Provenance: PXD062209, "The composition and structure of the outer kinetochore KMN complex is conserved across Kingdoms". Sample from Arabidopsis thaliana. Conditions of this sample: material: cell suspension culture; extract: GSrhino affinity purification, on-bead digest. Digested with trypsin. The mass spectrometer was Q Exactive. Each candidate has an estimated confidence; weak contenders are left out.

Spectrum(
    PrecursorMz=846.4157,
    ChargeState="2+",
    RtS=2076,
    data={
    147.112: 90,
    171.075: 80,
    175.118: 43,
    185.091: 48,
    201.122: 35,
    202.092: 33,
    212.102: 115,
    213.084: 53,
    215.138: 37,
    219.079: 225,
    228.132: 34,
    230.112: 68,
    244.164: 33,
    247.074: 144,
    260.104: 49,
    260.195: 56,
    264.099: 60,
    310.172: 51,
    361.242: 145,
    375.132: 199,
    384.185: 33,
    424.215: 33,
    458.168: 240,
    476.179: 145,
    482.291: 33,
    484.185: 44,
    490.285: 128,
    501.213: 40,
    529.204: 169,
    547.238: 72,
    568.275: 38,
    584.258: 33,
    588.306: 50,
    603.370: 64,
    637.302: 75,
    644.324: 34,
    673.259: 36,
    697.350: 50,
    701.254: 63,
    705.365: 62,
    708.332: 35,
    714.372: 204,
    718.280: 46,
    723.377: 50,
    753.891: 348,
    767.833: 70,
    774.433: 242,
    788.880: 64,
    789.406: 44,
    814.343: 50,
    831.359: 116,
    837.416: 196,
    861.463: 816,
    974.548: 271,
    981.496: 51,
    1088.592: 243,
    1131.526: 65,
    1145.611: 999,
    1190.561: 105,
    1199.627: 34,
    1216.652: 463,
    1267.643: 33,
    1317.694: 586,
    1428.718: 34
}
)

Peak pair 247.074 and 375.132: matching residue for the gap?
With a residue mass of 128.059, glutamine (Q) matches the gap of 128.058.

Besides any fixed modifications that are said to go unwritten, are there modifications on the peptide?
Modifications to report: none.

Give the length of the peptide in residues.
Number of residues: 16.

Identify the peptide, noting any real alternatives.
DMQTAGNISGNLETIK [0.99]

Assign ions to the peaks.
147.112 = y1, 201.122 = internal IS, 212.102 = internal QT-H2O, 215.138 = internal TI, 219.079 = a2, 228.132 = internal NI, 230.112 = internal QT, 247.074 = b2, 260.104 = internal MQ, 260.195 = y2, 361.242 = y3, 375.132 = b3, 458.168 = b4-H2O, 476.179 = b4, 490.285 = y4, 529.204 = b5-H2O, 603.370 = y5, 701.254 = b7-NH3, 714.372 = y14-H2O 2+, 718.280 = b7, 723.377 = y14 2+, 774.433 = y7, 814.343 = b8-NH3, 831.359 = b8, 837.416 = prec-H2O 2+, 861.463 = y8, 974.548 = y9, 1088.592 = y10, 1145.611 = y11, 1199.627 = y12-NH3, 1216.652 = y12, 1317.694 = y13, 1428.718 = y14-NH3

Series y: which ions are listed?
y1, y2, y3, y4, y5, y7, y8, y9, y10, y11, y12, y13 and y14.

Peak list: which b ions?
b2, b3, b4, b7 and b8.

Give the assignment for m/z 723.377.
The peak at m/z 723.377 belongs to y14 2+, i.e. the last 14 residues (QTAGNISGNLETIK), charge 2+.